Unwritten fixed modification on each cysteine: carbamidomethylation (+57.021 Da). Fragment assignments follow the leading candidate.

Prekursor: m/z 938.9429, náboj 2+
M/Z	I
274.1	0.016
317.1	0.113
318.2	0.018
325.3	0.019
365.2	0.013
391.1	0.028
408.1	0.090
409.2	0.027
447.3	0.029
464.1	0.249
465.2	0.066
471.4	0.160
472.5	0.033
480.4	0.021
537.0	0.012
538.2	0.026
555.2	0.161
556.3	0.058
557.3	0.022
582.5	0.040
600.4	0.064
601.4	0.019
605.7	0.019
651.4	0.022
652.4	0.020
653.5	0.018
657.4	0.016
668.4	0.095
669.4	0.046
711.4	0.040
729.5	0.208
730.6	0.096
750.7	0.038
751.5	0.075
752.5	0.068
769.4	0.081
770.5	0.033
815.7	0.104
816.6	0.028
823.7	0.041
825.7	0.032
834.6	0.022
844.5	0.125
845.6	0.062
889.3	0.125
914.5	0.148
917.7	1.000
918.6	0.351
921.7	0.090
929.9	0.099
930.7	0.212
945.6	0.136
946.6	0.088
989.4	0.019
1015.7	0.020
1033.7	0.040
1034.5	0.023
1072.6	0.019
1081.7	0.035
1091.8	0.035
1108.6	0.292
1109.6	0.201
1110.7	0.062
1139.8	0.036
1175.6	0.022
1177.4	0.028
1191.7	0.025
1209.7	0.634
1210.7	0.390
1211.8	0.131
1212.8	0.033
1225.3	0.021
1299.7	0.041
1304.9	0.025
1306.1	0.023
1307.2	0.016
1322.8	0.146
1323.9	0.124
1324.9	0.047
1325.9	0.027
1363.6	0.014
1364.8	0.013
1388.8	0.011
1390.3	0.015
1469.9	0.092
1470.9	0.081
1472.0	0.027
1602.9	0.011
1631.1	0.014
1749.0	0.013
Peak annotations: {"471.4": "y4", "600.4": "y5 +E", "729.5": "y6 +E", "844.5": "y7 +D", "945.6": "y8 +T", "1108.6": "y9 +Y", "1209.7": "y10 +T", "1322.8": "y11 +I", "1469.9": "y12 +F", "815.7": "y13^2 +C", "889.3": "y14^2 +F", "408.1": "b3 +(carb)-GFC", "555.2": "b4 +F", "668.4": "b5 +I", "769.4": "b6 +T", "582.5": "y5-18", "711.4": "y6-18", "1191.7": "y10-18", "538.2": "b4-17", "751.5": "b6-18", "914.5": "b7-18", "929.9": "precursor-18^2", "409.2": "b3 iso1", "472.5": "y4 iso1", "556.3": "b4 iso1", "601.4": "y5 iso1", "669.4": "b5 iso1", "730.6": "y6 iso1", "770.5": "b6 iso1", "845.6": "y7 iso1", "946.6": "y8 iso1", "1109.6": "y9 iso1", "1210.7": "y10 iso1", "1323.9": "y11 iso1", "1470.9": "y12 iso1"}
Putative IDs:
1. (carb)-GFCFITYTDEEPVKK (85%)
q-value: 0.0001
Measured neutral mass: 1875.871 Da

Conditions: The study covers Homo sapiens and Mus musculus. The study asks how polyglutamine-expanded huntingtin disrupts translation, leading to ribosome pausing, collisions and eIF5A depletion in Huntington's disease models. Proteomics was done on isolated polysomes, including RNase-digested polysomes, and on detergent-resistant aggregate fractions from HD mouse brain and cultured cells. Conditions of this sample: method: CID, ion trap MS/MS peak list (MaxQuant). Proteins were proteolysed with trypsin. MS2 resolution: low (0.5 m/z tolerance).